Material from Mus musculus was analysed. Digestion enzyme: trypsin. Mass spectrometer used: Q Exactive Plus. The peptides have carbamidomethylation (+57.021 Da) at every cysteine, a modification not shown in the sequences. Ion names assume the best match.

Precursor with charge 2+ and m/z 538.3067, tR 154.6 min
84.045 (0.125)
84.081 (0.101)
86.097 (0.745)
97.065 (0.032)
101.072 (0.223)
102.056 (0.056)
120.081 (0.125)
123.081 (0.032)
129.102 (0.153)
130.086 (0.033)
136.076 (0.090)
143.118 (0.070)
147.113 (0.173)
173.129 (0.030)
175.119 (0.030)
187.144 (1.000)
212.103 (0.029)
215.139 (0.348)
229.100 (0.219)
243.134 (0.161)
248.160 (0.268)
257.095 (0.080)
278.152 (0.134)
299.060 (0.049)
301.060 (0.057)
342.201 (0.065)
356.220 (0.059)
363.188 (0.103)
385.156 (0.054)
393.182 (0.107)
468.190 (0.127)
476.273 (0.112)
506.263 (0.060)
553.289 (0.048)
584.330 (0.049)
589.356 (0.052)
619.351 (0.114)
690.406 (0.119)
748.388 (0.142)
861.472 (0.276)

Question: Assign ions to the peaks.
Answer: y1+ +K 147.11 | y2+ +M 278.15 | y3+ +D 393.18 | y4+ +L 506.26 | y5+ +L 619.35 | y6+ +E 748.39 | y7+ +L 861.47 | b2+ +TL 215.14 | y1-H2O+ 129.10 | y1-NH3+ 130.09 | a2+ 187.14 | internal-LE 243.13 | internal-LLD 342.20 | internal-LLE 356.22 | immonium E-H2O 84.05 | immonium K-NH3 84.08 | immonium L/I 86.10 | immonium E 102.06

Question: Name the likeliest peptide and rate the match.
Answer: TLLELLDMK 0.99

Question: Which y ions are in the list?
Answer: y1, y2, y3, y4, y5, y6 and y7.